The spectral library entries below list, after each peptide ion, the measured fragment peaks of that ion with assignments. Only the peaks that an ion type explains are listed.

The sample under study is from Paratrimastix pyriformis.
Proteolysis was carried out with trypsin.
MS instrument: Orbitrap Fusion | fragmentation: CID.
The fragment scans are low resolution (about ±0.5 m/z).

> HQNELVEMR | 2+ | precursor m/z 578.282
175.18 | 38 "y1"
248.16 | 198 "b2-H2O"
266.18 | 184 "b2"
289.13 | 47 "y2-NH3"
306.28 | 481 "y2"
435.22 | 232 "y3"
534.34 | 156 "y4"
569.38 | 574 "p-H2O^2+"
622.32 | 114 "b5"
703.42 | 35 "b6-H2O"
721.40 | 165 "b6"
776.34 | 129 "y6"
833.40 | 26 "b7-NH3"
850.29 | 316 "b7"
890.50 | 999 "y7"
891.67 | 97 "y7 isotope"
1018.56 | 392 "y8"
1019.39 | 36 "y8 isotope"
Assignment confidence: secure, 99%

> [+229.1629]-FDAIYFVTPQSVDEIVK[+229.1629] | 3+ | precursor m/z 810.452
376.29 | 810 "y1"
475.31 | 699 "y2"
476.23 | 221 "y2 isotope"
493.81 | 106 "b6^2+"
543.43 | 322 "b7^2+"
588.34 | 163 "y3"
589.32 | 82 "y3 isotope"
594.07 | 533 "b8^2+"
613.52 | 89 "y9-H2O^2+"
622.54 | 630 "y9^2+"
673.18 | 202 "y10^2+"
676.39 | 124 "b4"
717.58 | 96 "y4"
749.94 | 187 "b11^2+"
832.43 | 392 "y5"
833.57 | 265 "y5 isotope"
839.47 | 209 "b5"
840.39 | 95 "b5 isotope"
921.67 | 97 "b14^2+"
931.52 | 74 "y6"
932.34 | 43 "y6 isotope"
977.89 | 231 "b15^2+"
1028.02 | 999 "b16^2+"
1085.64 | 564 "b7"
1086.75 | 439 "b7 isotope"
1128.62 | 54 "y8-H2O"
1186.70 | 639 "b8"
1187.68 | 539 "b8 isotope"
1243.78 | 235 "y9"
1244.70 | 166 "y9 isotope"
1344.78 | 59 "y10"
1345.91 | 52 "y10 isotope"
Assignment confidence: secure, 99%